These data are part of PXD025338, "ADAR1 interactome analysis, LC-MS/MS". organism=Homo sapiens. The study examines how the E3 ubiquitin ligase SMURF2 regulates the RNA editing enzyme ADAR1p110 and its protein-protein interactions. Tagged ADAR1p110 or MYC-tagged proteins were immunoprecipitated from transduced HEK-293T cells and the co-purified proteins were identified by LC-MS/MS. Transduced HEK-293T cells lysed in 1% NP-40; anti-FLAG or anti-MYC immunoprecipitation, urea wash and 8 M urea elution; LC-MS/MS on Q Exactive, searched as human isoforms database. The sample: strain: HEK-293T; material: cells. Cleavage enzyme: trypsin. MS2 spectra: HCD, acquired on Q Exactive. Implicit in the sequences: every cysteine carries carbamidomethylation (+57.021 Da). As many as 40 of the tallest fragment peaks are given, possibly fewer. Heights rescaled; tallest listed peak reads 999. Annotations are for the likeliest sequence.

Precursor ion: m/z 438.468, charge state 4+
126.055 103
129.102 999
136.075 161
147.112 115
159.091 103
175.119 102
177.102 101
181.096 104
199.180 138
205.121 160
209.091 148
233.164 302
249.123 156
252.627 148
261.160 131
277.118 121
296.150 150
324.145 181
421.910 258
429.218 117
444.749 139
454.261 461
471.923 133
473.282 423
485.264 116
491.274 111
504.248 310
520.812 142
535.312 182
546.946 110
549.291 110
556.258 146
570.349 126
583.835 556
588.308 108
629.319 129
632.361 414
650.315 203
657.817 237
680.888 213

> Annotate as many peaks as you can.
{"y1-H2O": 129.102, "y1": 147.112, "imm(W)": 159.091, "y4²⁺": 252.627, "a2": 296.150, "b2": 324.145, "y8²⁺": 485.264, "y4": 504.248, "y10²⁺": 549.291, "y12²⁺": 657.817}

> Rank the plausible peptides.
HWIGCGAHLSKPMEK (high)

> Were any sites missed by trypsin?
No, none.

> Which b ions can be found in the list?
b2.